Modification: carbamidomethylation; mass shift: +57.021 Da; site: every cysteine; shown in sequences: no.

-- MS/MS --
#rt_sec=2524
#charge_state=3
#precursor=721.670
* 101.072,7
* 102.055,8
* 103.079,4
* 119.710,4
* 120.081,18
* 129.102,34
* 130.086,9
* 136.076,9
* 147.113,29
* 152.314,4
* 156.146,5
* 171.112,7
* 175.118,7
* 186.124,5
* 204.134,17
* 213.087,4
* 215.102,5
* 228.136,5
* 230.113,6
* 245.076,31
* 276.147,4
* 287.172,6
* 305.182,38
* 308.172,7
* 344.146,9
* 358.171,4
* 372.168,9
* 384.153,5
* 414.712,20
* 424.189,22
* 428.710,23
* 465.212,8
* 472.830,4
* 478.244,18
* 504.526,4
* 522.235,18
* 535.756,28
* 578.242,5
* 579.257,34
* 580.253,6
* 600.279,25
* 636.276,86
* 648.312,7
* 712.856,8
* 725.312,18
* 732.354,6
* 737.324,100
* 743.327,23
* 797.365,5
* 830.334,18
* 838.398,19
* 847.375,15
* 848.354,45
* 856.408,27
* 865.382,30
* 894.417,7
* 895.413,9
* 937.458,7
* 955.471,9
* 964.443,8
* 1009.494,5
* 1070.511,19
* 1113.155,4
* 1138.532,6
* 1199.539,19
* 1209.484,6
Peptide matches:
1. (+42.01)-KHGCAFLVDEVQTGGGCTGK	very likely
Modified residues: acetylation on the N-terminus | Monoisotopic mass: 2161.9885 Da | Bond coverage: 16 of 19 | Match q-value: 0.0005 | From protein: 4-aminobutyrate aminotransferase, mitochondrial (ABAT, P80404) | Protein's organism: Homo sapiens | Measured neutral mass: 2161.988 Da | Order not fixed by the main ion series: G3-F6
Explained peaks:
737.32: y8
636.28: y7
848.35: y9-NH3
305.18: y3
579.26: y6
129.10: y1-H2O
245.08: DE internal
865.38: y9
147.11: y1
535.76: b9^2
856.41: b7
600.28: b10^2
428.71: b7^2
743.33: b6
424.19: y9-H2O^2
1070.51: b9
838.40: b7-H2O
1199.54: b10
120.08: F immonium
478.24: b8^2
522.24: y5
725.31: b6-H2O
204.13: y2
847.38: y9-H2O
130.09: y1-NH3
372.17: b6^2
344.15: VDE internal
964.44: y10
102.06: E immonium
465.21: y4
308.17: b2
171.11: b1
101.07: Q immonium
287.17: y3-H2O
230.11: QT internal
186.12: y2-H2O
228.14: VQ internal
215.10: VD internal

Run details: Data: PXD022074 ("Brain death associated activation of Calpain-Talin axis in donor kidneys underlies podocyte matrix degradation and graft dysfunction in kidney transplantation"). This sample is of Homo sapiens origin. Experimental condition: run type: fraction series; material: kidney cortex biopsy, pooled; fraction: gel slice 13. The proteins were cleaved with trypsin. MS instrument: Q Exactive HF.